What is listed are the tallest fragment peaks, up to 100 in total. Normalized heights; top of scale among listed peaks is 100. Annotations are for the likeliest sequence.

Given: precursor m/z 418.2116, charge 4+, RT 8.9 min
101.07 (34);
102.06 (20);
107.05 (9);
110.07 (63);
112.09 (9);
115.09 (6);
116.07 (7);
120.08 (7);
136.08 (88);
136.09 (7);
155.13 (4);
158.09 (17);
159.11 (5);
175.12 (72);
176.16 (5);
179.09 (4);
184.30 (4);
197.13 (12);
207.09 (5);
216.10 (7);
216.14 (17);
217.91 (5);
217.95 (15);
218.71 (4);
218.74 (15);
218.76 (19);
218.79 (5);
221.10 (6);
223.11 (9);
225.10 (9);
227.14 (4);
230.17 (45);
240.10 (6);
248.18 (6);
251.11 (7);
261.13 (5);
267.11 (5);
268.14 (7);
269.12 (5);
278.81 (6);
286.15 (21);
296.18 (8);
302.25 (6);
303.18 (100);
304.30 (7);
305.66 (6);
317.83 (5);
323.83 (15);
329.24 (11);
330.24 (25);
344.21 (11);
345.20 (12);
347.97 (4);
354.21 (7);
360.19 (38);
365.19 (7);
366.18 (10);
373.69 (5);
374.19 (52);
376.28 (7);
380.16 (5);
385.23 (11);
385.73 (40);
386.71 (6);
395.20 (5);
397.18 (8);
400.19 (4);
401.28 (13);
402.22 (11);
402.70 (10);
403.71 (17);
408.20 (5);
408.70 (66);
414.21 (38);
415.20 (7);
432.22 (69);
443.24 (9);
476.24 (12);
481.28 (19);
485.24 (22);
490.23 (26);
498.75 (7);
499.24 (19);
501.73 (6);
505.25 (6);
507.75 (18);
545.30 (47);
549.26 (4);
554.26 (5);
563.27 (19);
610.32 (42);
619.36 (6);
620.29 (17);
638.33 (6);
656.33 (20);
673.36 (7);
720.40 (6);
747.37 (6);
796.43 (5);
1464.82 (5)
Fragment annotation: 175.12 (y1), 303.18 (y2), 432.22 (y3), 545.30 (y4), 673.36 (y5), 344.21 (b1), 481.28 (b2), 610.32 (b3), 305.66 (b3²⁺), 747.37 (b4), 374.19 (b4²⁺), 278.81 (b5³⁺), 499.24 (b6²⁺), 563.27 (b7²⁺), 158.09 (y1-NH3), 286.15 (y2-NH3), 414.21 (y3-H2O), 415.20 (y3-NH3), 656.33 (y5-NH3), 365.19 (b4-H2O²⁺), 408.70 (b5-H2O²⁺), 490.23 (b6-H2O²⁺), 554.26 (b7-H2O²⁺), 207.09 (int HS-H2O), 223.11 (int SY-CO), 225.10 (int HS), 251.11 (int SY), 267.11 (int HE), 101.07 (Q immonium), 102.06 (E immonium), 110.07 (H immonium), 112.09 (R-NH3 immonium), 136.08 (Y immonium), 230.17 (intact tag)
Possible identities:
1. [TMT6plex]-NHEHSYQLEQR [0.99]
Monoisotopic mass: 1668.8171 Da
Error: +0.1 ppm
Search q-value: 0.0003
Protein: Ankyrin repeat and IBR domain-containing protein 1 (Ankib1, D4A731)
Residues: 608-618
Observed mass: 1668.817 Da

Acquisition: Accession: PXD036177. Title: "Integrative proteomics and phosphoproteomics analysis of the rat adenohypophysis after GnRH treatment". Source organism: Rattus norvegicus. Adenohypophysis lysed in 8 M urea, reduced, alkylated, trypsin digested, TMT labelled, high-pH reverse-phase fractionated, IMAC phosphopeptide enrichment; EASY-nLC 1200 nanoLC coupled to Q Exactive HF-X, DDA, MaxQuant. The sample: material: adenohypophysis; multiplexed conditions: negative control and GnRH (gonadorelin) treated. Digestion was done with trypsin. MS/MS fragmentation: HCD.